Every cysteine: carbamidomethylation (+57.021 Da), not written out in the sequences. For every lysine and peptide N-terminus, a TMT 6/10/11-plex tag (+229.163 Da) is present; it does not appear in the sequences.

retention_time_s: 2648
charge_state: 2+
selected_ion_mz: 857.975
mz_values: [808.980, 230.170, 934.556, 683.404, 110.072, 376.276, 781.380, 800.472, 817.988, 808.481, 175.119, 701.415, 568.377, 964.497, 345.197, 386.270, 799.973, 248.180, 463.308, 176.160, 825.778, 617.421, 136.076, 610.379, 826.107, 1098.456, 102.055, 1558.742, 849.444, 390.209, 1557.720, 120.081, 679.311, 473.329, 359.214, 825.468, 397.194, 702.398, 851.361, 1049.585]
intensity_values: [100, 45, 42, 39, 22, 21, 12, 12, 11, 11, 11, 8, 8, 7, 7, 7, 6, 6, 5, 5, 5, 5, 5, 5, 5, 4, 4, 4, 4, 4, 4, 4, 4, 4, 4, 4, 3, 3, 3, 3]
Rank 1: RIS(+79.97)DPQVFSK
Conf.: 90%
Other candidates: -
Modified residues: phosphorylation on S3 | Formula: C68[13C]8H126N17[15N]2O23P | Calculated mass: 1713.9221 Da | Bond coverage: 6 of 9 | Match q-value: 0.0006 | Protein match: Filamin A-interacting protein 1-like (Filip1l, Q6P6L0) | Residues: 787-796 | Protein's organism: Mus musculus | Observed mass: 1713.935 Da | Residues the ladder does not order: I2-S3, P5-V7
Assigned peaks:
ion	m/z
precursor-98^2+	808.980
intact tag	230.170
y6	934.556
b4-98	683.404
y1	376.276
b4	781.380
b3-98	568.377
b1	386.270
y2	463.308
y3	610.379
F immonium	120.081
y7	1049.585

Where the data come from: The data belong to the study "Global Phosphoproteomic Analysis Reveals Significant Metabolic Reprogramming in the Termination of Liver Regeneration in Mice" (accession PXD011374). Biological source: Mus musculus. The protein sample was treated with trypsin for digestion. Mass spectrometer: Q Exactive Plus. Fragmentation method: HCD.